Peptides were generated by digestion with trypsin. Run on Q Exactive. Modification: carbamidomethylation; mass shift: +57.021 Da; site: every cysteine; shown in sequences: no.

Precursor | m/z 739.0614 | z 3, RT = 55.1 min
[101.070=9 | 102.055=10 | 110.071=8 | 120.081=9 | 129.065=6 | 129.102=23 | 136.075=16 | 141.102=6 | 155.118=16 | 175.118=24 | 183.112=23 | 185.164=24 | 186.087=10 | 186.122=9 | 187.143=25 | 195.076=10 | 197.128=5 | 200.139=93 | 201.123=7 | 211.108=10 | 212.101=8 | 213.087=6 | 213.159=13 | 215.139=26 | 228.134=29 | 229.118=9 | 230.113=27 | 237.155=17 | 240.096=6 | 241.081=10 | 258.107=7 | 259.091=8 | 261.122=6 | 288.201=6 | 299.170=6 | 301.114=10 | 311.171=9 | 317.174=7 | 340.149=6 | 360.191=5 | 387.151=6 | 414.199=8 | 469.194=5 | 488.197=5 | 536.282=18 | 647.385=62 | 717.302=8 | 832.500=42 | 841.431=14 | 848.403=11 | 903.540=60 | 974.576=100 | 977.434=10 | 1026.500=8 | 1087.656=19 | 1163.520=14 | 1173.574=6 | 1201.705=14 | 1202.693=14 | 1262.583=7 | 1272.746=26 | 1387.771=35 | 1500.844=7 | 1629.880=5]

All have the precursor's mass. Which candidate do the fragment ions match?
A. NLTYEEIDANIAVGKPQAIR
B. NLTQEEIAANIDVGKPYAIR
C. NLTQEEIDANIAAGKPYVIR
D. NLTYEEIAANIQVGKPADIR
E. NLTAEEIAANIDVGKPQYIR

Best fit: C
Matched b and y ion counts: 4 for A, 7 for B, 13 for C, 3 for D and 3 for E.

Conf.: 99%
Peak annotations:
101.070,immonium Q
102.055,immonium E
129.065,int. AG
136.075,immonium Y
175.118,y1
185.164,int. VI-CO
186.087,int. AN
186.122,int. GK
200.139,a2
201.123,int. ID-CO
211.108,b2-NH3
212.101,int. TQ-H2O
213.159,int. VI
228.134,b2
229.118,int. ID
230.113,int. TQ
240.096,int. QE-H2O
241.081,int. EE-H2O
258.107,int. QE
259.091,int. EE
261.122,int. PY
288.201,y2
299.170,int. ANI
301.114,int. DAN
311.171,b3-H2O
360.191,int. PYV
387.151,int. QEE
414.199,int. IDAN
488.197,int. TQEE
647.385,y5
832.500,y7
903.540,y8
974.576,y9
1087.656,y10
1201.705,y11
1272.746,y12
1387.771,y13
1500.844,y14
1629.880,y15
Probably mixed in: TIVWENTGAGSWR [z=2] - b2 215.139, y8 848.403, y9 977.434, y10 1163.520, y11 1262.583